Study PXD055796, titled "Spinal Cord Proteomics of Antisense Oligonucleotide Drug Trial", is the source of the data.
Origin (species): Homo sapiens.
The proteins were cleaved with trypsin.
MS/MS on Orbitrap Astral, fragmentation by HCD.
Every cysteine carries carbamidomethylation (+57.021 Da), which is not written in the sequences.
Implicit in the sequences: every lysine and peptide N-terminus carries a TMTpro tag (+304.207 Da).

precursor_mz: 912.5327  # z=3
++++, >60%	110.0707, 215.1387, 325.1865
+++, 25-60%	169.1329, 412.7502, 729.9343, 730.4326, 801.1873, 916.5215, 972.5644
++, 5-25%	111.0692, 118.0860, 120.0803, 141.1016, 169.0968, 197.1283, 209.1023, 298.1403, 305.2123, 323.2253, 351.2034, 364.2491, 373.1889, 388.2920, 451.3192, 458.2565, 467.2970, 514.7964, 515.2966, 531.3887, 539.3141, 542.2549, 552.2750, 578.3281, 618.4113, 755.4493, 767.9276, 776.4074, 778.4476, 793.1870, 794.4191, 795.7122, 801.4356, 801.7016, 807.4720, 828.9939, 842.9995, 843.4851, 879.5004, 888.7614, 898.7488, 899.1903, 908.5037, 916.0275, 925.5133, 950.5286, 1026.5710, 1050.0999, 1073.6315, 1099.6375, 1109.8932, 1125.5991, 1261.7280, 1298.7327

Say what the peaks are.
{"118.09": "y1", "215.14": "y2", "539.31": "y5", "552.28": "b2", "778.45": "b4", "879.50": "b5", "1026.57": "b6", "729.93": "b7++", "916.03": "b11++", "972.56": "b12++", "197.13": "y2-H2O", "325.19": "y3-H2O", "364.25": "a1", "351.20": "int(PGVP)", "373.19": "int(PGAF)", "578.33": "int(PGVPVQ)", "120.08": "imm F", "305.21": "cleaved tag", "730.43": "b7++ M+1"}

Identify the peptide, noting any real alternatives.
- SCLITFKPGAFIPGVPVQPV: 99%

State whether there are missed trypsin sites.
The peptide contains none.

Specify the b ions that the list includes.
b2, b4, b5, b6, b7, b11 and b12.

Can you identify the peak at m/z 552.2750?
Assignment for m/z 552.2750: b2, i.e. the first 2 residues (SC), charge 1+.